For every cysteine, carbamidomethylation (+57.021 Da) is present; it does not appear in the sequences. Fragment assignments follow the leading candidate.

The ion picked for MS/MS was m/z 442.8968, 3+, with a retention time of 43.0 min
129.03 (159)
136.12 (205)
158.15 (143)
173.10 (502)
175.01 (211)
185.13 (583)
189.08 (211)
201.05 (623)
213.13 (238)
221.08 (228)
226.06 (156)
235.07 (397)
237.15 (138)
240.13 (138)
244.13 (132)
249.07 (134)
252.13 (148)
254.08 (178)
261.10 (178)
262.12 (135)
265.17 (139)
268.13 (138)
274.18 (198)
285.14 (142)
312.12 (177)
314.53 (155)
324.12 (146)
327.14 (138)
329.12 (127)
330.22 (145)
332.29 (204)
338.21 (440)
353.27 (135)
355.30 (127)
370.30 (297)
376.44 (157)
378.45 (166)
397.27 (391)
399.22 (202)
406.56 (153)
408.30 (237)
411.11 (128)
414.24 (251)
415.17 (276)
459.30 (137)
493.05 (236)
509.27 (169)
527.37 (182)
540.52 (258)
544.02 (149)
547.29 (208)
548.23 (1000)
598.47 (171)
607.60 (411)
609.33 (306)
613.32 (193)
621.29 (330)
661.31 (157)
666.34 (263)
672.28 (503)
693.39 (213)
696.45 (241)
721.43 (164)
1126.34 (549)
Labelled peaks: 261.10 [y2 +NK], 332.29 [y3 +A], 548.23 [y5 +DT], 661.31 [y6 +L], 493.05 [y9++ +HDA], 329.12 [y9+++], 1126.34 [y11 +AA], 376.44 [y11+++], 607.60 [y12++ +S], 201.05 [b2 +LS], 666.34 [b7], 129.03 [y1-H2O], 254.08 [b3-H2O], 173.10 [a2], 244.13 [a3 or y2-NH3], 415.17 [y4-H2O or y8-H2O++]
Top hit: LSAAHDALDTANK, very strong
Modified residues: none; Molecular formula: C55H91N17O21; Precursor mass error: +8.3 ppm; Intensity explained: 34%; Backbone bonds with an ion: 7 of 12; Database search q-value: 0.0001; Measured neutral mass: 1325.669 Da

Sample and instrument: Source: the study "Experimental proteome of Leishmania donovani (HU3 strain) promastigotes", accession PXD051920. The sample material stems from Leishmania donovani. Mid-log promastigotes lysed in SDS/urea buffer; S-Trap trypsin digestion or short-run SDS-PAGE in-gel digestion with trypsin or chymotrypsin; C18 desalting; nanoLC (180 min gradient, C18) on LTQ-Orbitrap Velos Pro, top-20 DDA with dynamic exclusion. The sample: strain: HU3; material: promastigote cells; time: mid-logarithmic growth phase; medium: RPMI with 10% fetal bovine serum and hemin. Proteolysis was carried out with trypsin. MS used: LTQ Orbitrap Velos. MS2 resolution: low (0.5 m/z tolerance).